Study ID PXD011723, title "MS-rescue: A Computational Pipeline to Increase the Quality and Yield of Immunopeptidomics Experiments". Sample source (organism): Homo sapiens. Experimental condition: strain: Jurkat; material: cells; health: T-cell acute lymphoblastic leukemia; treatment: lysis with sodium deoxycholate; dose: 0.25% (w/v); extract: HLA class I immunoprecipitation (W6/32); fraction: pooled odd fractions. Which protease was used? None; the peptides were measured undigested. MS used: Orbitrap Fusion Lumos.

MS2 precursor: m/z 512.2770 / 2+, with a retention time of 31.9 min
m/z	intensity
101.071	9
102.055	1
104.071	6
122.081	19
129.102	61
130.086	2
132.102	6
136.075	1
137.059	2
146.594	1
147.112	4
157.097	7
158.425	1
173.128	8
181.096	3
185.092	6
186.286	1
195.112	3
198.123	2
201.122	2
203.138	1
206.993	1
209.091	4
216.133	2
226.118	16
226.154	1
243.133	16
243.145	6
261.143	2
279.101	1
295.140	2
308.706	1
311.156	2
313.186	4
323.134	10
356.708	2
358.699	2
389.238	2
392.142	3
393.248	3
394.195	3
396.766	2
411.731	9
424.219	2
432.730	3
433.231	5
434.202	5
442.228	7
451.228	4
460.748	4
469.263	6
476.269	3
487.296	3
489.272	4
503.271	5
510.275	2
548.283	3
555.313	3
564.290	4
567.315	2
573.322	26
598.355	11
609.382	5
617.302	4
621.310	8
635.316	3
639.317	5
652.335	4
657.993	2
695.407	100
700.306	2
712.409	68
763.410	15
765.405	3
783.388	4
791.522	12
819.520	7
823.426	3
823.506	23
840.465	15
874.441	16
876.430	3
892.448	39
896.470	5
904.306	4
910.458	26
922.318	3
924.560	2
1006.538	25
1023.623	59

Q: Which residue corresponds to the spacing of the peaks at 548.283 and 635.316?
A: The distance between the peaks is 87.033, which fits the residue mass of serine (S), 87.032.

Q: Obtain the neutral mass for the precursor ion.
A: The calculation (m/z − 1.00728) × 2 returns 1022.539 Da.

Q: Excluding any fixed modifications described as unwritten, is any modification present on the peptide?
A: Yes. The peptide carries the following: cyclisation to pyroglutamate on the N-terminus.

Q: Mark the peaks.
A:
132.102: y1
261.143: y2
389.238: y3
476.269: y4
573.322: y5
209.091: b2
323.134: b3
451.228: b4
226.118: b4^2
548.283: b5
635.316: b6
763.410: b7
892.448: b8
243.133: y2-H2O
555.313: y5-H2O
434.202: b4-NH3
617.302: b6-H2O
874.441: b8-H2O
181.096: a2
295.140: a3
503.271: p-H2O^2
313.186: int. KPS
442.228: int. PSKE
101.071: Imm-Q
102.055: Imm-E

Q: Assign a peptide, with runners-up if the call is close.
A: (-17.03)-QPNKPSKEL, firm, 99%

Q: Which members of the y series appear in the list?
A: y1, y2, y3, y4 and y5.

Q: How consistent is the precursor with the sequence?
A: The calculated value is m/z 512.2771, and the resulting error is -0.2 ppm.

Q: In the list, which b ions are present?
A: b2, b3, b4, b5, b6, b7 and b8.